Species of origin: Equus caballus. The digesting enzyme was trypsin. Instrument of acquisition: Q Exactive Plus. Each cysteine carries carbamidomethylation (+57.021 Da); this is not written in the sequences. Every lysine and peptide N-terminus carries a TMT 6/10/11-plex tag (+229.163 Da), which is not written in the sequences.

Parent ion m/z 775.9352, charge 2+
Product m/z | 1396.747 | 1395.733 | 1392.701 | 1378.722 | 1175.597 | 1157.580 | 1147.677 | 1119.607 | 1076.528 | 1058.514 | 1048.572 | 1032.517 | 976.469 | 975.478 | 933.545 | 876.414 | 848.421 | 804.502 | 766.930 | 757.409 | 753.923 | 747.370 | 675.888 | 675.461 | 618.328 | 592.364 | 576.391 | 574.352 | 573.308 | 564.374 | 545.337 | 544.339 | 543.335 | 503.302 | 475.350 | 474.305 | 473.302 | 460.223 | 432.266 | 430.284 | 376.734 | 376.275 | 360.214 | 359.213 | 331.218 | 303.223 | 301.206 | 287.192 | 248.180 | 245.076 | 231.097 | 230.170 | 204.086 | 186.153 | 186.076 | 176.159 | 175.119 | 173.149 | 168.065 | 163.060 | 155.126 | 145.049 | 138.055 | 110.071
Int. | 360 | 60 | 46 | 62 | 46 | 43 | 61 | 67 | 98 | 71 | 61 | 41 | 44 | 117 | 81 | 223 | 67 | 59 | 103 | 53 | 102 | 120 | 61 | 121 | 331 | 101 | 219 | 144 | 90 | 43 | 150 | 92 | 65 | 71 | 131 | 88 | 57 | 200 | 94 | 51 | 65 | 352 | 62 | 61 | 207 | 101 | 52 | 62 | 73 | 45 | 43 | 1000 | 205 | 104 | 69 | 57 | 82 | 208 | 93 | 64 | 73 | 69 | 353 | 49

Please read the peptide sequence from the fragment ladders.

At charge 2+, a precursor m/z of 775.9352 gives a neutral mass of 1549.856 Da.

From the C-terminus, the y series, with water plus one proton (19.018) as its origin:
y1 376.275: +357.257 = K(+229.16)
y3 576.391: +200.116 = a mass that would fit L/I + S, or T + V
y4 675.461: +99.070 = V
y5 804.502: +129.041 = E
y6 933.545: +129.043 = E
y7 1048.572: +115.027 = D
y8 1119.607: +71.035 = A
From the last y ion to the whole peptide (MH+): 431.26 = a mass that would fit A + M, or T + T, after taking off the terminal +229.16

b series | from N-terminus | start H+ (1.007):
b1 331.218: +330.211 = T with the terminal +229.16
b2 432.266: +101.048 = T
b3 503.302: +71.036 = A
b4 618.328: +115.026 = D
b5 747.370: +129.042 = E
b6 876.414: +129.044 = E
b7 975.478: +99.064 = V
b8 1076.528: +101.050 = T
b9 1175.597: +99.069 = V
Interval from the last b ion to the full peptide (MH+ less H2O): 357.26 = K(+229.16)

The matching sequence is TTADEEVTVK, which has a calculated mass of 1549.860 Da.

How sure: 99%
Ions assigned: 230.170 -> intact tag, 303.223 -> a1+, 331.218 -> b1+, 376.275 -> y1+, 432.266 -> b2+, 503.302 -> b3+, 576.391 -> y3+, 618.328 -> b4+, 675.461 -> y4+, 747.370 -> b5+, 766.930 -> precursor-H2O++, 804.502 -> y5+, 848.421 -> a6+, 876.414 -> b6+, 933.545 -> y6+, 975.478 -> b7+, 1048.572 -> y7+, 1058.514 -> b8-H2O+, 1076.528 -> b8+, 1119.607 -> y8+, 1157.580 -> b9-H2O+, 1175.597 -> b9+